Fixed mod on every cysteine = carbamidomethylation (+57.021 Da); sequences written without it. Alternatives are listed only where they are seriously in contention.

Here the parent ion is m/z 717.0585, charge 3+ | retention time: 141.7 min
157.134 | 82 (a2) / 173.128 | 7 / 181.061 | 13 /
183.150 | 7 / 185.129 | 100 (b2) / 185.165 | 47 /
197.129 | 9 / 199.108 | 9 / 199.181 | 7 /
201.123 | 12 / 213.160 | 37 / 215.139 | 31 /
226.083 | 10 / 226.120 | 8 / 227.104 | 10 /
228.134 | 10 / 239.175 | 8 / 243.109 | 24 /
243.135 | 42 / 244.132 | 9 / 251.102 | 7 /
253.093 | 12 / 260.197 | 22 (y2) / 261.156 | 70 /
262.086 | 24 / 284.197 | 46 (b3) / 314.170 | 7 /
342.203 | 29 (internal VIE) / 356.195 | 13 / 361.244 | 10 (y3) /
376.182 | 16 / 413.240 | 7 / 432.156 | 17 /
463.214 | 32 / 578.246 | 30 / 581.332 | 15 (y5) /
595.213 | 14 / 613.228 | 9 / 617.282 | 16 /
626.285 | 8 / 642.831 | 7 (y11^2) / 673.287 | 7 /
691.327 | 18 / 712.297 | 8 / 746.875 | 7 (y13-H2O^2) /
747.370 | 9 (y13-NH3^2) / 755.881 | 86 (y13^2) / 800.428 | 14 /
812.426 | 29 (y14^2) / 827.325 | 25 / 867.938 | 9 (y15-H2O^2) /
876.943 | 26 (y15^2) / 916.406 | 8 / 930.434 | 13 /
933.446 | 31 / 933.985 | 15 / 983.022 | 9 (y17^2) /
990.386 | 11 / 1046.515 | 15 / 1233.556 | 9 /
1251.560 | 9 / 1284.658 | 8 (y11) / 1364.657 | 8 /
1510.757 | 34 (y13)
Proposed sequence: AIVIELPEGEVRFDGYTIK (99%)
Modified residues: none
Chemical formula: C99H157N23O30
Theoretical neutral mass: 2148.1467 Da
Mass error: +3.3 ppm
Explained intensity: 41%
Backbone bonds with an ion: 9 of 18
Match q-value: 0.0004
From protein: Vitellogenin-2 (vit-2, P05690)
Observed mass: 2148.154 Da
Cleavage: one end was not made by the enzyme
Residues the ladder does not order: A1-I2, P7-E8, G9-D14, G15-Y16, I18-K19

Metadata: The study's record names Caenorhabditis elegans and Homo sapiens. Protease for the digest: trypsin. How were the spectra acquired? On Q Exactive HF, using HCD.